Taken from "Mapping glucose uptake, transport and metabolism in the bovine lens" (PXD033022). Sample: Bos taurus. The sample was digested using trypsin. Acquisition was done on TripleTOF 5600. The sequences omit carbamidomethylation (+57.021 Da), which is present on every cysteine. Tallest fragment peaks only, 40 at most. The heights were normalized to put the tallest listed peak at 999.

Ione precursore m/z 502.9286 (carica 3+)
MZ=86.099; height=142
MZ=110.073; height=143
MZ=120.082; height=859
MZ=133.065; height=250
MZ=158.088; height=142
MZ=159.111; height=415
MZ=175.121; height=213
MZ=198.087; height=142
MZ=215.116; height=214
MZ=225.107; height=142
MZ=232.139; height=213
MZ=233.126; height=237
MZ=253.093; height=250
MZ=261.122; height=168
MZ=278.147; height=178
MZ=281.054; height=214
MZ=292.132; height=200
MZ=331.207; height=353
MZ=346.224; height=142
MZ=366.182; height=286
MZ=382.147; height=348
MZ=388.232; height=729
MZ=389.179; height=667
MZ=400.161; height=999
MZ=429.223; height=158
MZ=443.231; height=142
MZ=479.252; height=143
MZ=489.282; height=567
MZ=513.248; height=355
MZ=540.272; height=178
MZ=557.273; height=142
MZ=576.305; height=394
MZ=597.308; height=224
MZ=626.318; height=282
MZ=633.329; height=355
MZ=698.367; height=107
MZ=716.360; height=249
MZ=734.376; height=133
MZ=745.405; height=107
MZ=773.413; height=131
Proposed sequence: FDHILFTGSTGVGR 0.99
Modifications: none
Elemental formula: C68H103N19O20
Theoretical neutral mass: 1505.7627 Da
Intensity explained: 62%
Organism: Bos taurus
Precursor neutral mass: 1505.764 Da
Order taken from the database: F1-H3
Identified fragments: 86.10 Imm-L/I, 110.07 Imm-H, 120.08 Imm-F, 175.12 y1, 215.12 y2-NH3, 232.14 y2, 253.09 internal DH, 331.21 y3, 382.15 b3-H2O, 388.23 y4, 400.16 b3, 489.28 y5, 513.25 b4, 576.31 y6, 626.32 b5, 633.33 y7, 716.36 y8-H2O, 734.38 y8, 745.41 a6, 773.41 b6